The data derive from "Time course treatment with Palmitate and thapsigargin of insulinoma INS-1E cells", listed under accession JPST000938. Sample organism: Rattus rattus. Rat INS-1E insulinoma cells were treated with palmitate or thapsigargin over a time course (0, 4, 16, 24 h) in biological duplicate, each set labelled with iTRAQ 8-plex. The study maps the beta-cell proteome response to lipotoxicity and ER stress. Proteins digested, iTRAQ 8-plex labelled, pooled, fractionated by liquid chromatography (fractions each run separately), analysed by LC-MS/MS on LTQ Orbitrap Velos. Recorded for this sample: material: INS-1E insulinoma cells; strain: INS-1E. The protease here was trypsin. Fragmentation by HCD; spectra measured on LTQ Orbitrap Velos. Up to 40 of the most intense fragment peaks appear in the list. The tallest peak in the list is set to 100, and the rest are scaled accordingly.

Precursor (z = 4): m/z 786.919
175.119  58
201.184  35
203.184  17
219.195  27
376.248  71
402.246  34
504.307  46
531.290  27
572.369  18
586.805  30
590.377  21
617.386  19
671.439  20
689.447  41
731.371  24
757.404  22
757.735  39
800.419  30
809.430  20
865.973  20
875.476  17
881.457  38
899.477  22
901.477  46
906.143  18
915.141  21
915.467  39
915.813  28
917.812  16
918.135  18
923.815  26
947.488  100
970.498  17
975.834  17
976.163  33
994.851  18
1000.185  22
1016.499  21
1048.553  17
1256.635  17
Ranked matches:
1. [iTRAQ8plex]-AQLEEASSARAQALLERDGLAEEVQR: 99%
Mods: an iTRAQ 8-plex tag on the N-terminus
Elemental formula: C124[13C]7H222N41[15N]O47
Calculated mass: 3143.6478 Da
Cleavages seen: 15 of 25
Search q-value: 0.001
Identified fragments:
* 175.119 = y1
* 376.248 = b1
* 402.246 = y3
* 504.307 = b2
* 531.290 = y4
* 586.805 = y10++
* 617.386 = b3
* 731.371 = y6
* 757.404 = y21+++
* 757.735 = y21+++ isotope
* 800.419 = y22+++
* 809.430 = b13++
* 865.973 = b14++
* 875.476 = b5
* 899.477 = y16++
* 901.477 = y8
* 915.141 = b23+++
* 915.467 = b23+++ isotope
* 915.813 = b23+++ 2nd isotope
* 923.815 = y25+++
* 1016.499 = y9